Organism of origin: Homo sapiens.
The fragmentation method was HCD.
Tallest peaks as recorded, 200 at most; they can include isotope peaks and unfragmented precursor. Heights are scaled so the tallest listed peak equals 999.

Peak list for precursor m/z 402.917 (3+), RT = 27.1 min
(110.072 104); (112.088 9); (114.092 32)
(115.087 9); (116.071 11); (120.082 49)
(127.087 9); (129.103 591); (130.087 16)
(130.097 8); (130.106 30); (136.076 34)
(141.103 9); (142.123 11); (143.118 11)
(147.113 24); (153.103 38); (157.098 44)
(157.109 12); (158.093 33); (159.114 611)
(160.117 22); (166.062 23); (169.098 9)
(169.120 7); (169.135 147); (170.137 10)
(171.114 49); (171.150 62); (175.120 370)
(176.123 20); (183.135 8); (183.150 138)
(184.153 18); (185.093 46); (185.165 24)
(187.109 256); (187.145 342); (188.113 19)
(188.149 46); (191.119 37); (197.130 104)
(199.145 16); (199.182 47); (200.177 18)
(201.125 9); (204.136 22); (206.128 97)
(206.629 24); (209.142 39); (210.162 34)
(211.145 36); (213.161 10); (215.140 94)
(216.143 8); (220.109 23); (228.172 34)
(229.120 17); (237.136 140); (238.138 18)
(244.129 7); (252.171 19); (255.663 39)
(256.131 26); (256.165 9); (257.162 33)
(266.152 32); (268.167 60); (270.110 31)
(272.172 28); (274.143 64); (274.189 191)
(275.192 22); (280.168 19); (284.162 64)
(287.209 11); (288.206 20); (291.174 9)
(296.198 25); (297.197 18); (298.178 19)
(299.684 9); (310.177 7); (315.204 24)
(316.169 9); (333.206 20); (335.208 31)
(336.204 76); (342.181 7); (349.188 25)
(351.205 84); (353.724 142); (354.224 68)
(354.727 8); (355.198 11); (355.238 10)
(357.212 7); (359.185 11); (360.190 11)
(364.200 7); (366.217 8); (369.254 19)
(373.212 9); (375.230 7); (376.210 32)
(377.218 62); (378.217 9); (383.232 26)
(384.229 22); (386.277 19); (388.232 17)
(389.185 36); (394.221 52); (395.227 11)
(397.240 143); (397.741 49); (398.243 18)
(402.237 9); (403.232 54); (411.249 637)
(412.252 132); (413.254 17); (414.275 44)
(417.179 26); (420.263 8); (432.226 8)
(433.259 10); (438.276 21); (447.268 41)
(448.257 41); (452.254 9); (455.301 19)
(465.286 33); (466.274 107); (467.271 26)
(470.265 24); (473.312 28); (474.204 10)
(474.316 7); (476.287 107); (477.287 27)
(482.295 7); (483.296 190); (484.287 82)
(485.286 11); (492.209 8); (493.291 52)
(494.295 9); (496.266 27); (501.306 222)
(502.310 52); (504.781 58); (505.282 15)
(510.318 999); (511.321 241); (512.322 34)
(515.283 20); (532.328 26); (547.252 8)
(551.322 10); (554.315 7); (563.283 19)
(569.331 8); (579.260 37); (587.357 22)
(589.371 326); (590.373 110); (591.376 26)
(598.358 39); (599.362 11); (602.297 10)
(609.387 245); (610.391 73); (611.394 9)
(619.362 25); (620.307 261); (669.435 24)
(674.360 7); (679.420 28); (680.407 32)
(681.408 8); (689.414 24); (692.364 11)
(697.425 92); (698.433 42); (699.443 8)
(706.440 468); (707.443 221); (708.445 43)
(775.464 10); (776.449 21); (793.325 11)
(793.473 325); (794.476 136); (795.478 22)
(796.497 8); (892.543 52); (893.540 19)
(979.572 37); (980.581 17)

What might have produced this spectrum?
1) KVSVSPVVHVR [99%]

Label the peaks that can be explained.
* 175.120 = y1
* 274.189 = y2
* 411.249 = y3
* 206.128 = y3²⁺
* 510.318 = y4
* 255.663 = y4²⁺
* 609.387 = y5
* 706.440 = y6
* 353.724 = y6²⁺
* 793.473 = y7
* 397.240 = y7²⁺
* 892.543 = y8
* 979.572 = y9
* 228.172 = b2
* 315.204 = b3
* 414.275 = b4
* 501.306 = b5
* 598.358 = b6
* 299.684 = b6²⁺
* 697.425 = b7
* 796.497 = b8
* 157.109 = y1-H2O
* 158.093 = y1-NH3
* 257.162 = y2-NH3
* 394.221 = y3-NH3
* 493.291 = y4-NH3
* 689.414 = y6-NH3
* 775.464 = y7-H2O
* 776.449 = y7-NH3
* 388.232 = y7-H2O²⁺
* 210.162 = b2-H2O
* 211.145 = b2-NH3
* 297.197 = b3-H2O
* 298.178 = b3-NH3
* 483.296 = b5-H2O
* 679.420 = b7-H2O
* 680.407 = b7-NH3
* 200.177 = a2
* 287.209 = a3
* 386.277 = a4
* 473.312 = a5
* 669.435 = a7
* 157.098 = SP-CO internal
* 159.114 = VS-CO internal
* 169.098 = VS-H2O internal
* 169.135 = PV-CO internal
* 171.150 = VV-CO internal
* 185.093 = SP internal
* 187.109 = VS internal
* 197.130 = PV internal
* 199.145 = VV internal
* 209.142 = VH-CO internal
* 237.136 = VH internal
* 256.131 = SVS-H2O internal
* 266.152 = VSP-H2O internal
* 274.143 = SVS internal
* 284.162 = VSP internal
* 296.198 = PVV internal
* 336.204 = VVH internal
* 373.212 = VSVS internal
* 383.232 = VSPV internal
* 433.259 = PVVH internal
* 532.328 = PVVHV internal
* 110.072 = imm. H
* 112.088 = imm. R-NH3
* 160.117 = VS-CO internal+i
* 170.137 = PV-CO internal+i
* 176.123 = y1+i
* 188.113 = VS internal+i
* 206.629 = y3²⁺+i
* 238.138 = VH internal+i
* 256.165 = y4²⁺+i
* 275.192 = y2+i
* 354.224 = y6²⁺+i
* 354.727 = y6²⁺+2i
* 395.227 = y3-NH3+i
* 397.741 = y7²⁺+i
* 398.243 = y7²⁺+2i
* 412.252 = y3+i
* 413.254 = y3+2i
* 474.316 = a5+i
* 494.295 = y4-NH3+i
* 502.310 = b5+i
* 511.321 = y4+i
* 512.322 = y4+2i
* 599.362 = b6+i
* 610.391 = y5+i
* 611.394 = y5+2i
* 681.408 = b7-NH3+i
* 698.433 = b7+i
* 699.443 = b7+2i
* 707.443 = y6+i
* 708.445 = y6+2i
* 794.476 = y7+i
* 795.478 = y7+2i
* 893.540 = y8+i
* 980.581 = y9+i